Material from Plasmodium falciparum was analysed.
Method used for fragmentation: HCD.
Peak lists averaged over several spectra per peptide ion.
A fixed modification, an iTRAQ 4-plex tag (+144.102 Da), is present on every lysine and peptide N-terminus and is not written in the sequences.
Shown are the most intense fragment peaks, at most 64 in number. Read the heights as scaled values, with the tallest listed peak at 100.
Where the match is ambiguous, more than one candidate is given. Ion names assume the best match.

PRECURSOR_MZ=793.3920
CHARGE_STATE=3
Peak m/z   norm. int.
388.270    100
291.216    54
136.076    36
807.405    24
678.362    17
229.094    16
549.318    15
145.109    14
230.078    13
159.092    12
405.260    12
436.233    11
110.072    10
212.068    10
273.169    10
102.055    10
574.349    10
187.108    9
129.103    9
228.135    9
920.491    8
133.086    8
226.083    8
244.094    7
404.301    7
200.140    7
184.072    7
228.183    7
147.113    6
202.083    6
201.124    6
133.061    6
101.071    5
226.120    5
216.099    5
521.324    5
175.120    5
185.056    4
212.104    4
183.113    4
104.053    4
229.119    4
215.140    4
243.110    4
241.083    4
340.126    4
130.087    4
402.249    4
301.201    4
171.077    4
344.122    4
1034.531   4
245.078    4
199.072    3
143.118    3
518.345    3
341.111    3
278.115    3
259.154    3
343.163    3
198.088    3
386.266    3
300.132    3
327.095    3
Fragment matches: 101.071 (Imm-Q); 102.055 (Imm-E); 136.076 (Imm-Y); 145.109 (intact tag); 159.092 (Imm-W); 200.140 (LN-CO internal); 202.083 (ND-CO internal); 228.135 (LN internal); 229.094 (NN internal); 230.078 (ND internal); 243.110 (NQ internal); 273.169 (b1); 291.216 (y1); 300.132 (NNA internal); 343.163 (LND internal); 344.122 (NDN internal); 388.270 (y2); 436.233 (b2); 521.324 (a3); 549.318 (b3); 574.349 (y3); 678.362 (b4); 807.405 (b5); 920.491 (b6); 1034.531 (b7)
Peptide call: QYLEELNDNNQNNAWPK - 99%
PTMs: only the fixed ones; Molecular formula: C98[13C]6H156N28[15N]2O34; Share of listed intensity explained: 65%; Bonds covered: 10 of 16; Order not fixed by the main ion series: D8-A14